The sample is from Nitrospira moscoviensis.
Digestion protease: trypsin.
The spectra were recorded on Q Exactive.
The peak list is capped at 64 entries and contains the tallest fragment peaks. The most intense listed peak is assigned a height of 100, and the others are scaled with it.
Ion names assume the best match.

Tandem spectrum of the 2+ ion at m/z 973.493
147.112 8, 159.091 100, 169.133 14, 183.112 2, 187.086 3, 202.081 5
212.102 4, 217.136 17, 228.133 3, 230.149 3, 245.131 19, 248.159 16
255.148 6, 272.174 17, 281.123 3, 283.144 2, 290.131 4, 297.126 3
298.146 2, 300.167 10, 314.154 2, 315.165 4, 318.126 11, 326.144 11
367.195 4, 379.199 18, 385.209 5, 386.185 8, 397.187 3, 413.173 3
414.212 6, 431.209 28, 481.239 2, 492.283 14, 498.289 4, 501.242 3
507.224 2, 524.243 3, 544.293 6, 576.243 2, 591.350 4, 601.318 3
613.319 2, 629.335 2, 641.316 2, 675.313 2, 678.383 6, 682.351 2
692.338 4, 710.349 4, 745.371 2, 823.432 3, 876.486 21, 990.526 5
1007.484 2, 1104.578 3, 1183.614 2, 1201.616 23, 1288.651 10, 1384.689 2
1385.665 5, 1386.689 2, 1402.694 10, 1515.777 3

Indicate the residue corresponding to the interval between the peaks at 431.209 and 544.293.
The gap comes to 113.084. The residue that fits is leucine or isoleucine (L/I), residue mass 113.084.

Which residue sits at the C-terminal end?
Lysine, K.

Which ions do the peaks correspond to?
immonium W at 159.091, b3 at 431.209, y11 at 1201.616, y8 at 876.486, b2 at 245.131, y3 at 379.199, internal WL-CO at 272.174, a2 at 217.136, y2 at 248.159, y4 at 492.283, internal MW at 318.126, internal PNN at 326.144, y12 at 1288.651, y13 at 1402.694, internal WL at 300.167, y1 at 147.112, y6 at 678.383, internal WLN at 414.212, b4 at 544.293, y9 at 990.526, internal NS at 202.081, y13-NH3 at 1385.665, internal PTSV at 385.209, internal LNS at 315.165, internal MW-CO at 290.131, internal PN at 212.102, internal PTSVI at 498.289, y5 at 591.350, y2-H2O at 230.149, internal PNNPT at 524.243, internal LN at 228.133, y14 at 1515.777, internal WLNS at 501.242, y11²⁺ at 601.318, b6 at 745.371, y11-H2O at 1183.614, y13-H2O at 1384.689

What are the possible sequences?
LMWLNSPNNPTSVIMTK
Confidence: 99%